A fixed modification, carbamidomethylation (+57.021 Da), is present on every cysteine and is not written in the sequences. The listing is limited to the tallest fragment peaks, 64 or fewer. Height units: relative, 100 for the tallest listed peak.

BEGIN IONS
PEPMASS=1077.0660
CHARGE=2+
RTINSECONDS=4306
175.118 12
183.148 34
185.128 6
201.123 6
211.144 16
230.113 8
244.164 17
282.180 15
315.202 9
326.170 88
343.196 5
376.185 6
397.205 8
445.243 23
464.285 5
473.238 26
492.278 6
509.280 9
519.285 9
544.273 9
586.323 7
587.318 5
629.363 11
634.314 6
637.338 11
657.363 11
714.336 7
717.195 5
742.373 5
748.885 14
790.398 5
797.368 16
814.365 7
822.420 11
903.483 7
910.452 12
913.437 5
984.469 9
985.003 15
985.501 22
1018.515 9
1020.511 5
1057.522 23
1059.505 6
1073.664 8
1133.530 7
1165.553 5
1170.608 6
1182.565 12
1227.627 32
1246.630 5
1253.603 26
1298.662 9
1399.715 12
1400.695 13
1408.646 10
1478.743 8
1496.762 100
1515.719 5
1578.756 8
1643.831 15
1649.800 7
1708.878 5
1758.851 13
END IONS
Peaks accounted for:
244.164  y2 +PK
315.202  y3 +A
509.280  y5 +GH
637.338  y7 +GA
797.368  y8 +C
910.452  y9 +L
1057.522  y10 +F
1170.608  y11 +I
1227.627  y12 +G
1298.662  y13 +A
1399.715  y14 +T
1496.762  y15 +P
748.885  y15^2
1643.831  y16 +F
822.420  y16^2
1758.851  y17 +D
985.003  y19^2 +PI
1020.511  y20^2 +A
185.128  b2 +LA
282.180  b3 +P
657.363  b6 +IDF
1478.743  y15-H2O
492.278  b5-H2O
629.363  a6
183.148  int. PI-CO
211.144  int. PI
230.113  int. TAG
326.170  int. PID
343.196  int. TAGI
376.185  int. IDF
397.205  int. APID
473.238  int. PIDF
587.318  int. PTAGIF
985.501  y19^2 13C
Peptide: LAPIDFPTAGIFLCGAGHAPK
Conf.: confident, 99%
Modified residues: only the fixed ones
Chemical formula: C100H153N25O26S
Bond coverage: 17 of 20
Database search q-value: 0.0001
Order taken from the database: G15-A16, G17-H18, P20-K21

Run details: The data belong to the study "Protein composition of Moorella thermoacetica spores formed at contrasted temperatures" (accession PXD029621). Taxonomy: Moorella thermoacetica ATCC 39073. The sample: strain: ATCC 39073; material: spores; treatment: sporulation at 55 °C; medium: meat liver agar; extract: total spore protein extract. Digested with trypsin. These are HCD spectra acquired on Exactive Plus.